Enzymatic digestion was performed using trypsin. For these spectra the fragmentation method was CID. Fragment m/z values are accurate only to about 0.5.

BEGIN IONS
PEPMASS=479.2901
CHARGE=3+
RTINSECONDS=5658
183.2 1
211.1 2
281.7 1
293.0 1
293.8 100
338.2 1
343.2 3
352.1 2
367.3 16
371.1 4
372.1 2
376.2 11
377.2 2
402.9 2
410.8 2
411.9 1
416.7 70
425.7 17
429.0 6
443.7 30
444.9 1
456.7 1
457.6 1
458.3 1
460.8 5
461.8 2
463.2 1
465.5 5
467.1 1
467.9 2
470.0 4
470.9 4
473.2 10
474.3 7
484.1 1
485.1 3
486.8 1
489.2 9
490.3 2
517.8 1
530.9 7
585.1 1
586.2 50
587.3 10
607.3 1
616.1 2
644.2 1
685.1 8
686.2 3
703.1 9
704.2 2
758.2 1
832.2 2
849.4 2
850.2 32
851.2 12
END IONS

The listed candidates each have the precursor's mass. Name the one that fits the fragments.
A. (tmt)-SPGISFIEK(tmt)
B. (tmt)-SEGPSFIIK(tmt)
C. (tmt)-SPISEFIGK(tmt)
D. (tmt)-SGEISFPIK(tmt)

Which one? D, (tmt)-SGEISFPIK(tmt). Ion matches (b and y): 2 for A, 3 for B, 2 for C and 10 for D.

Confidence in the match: firm
Peak annotations:
293.8,y3++
343.2,b5-H2O++
352.1,b5++
367.3,y4++
376.2,y1
377.2,y1 M+1
416.7,b6-H2O++
425.7,b6++
473.2,p-H2O+++
485.1,b3-H2O
489.2,y2
490.3,y2 M+1
530.9,b8++
586.2,y3
587.3,y3 M+1
685.1,b5-H2O
686.2,b5-H2O M+1
703.1,b5
704.2,b5 M+1
850.2,b6
851.2,b6 M+1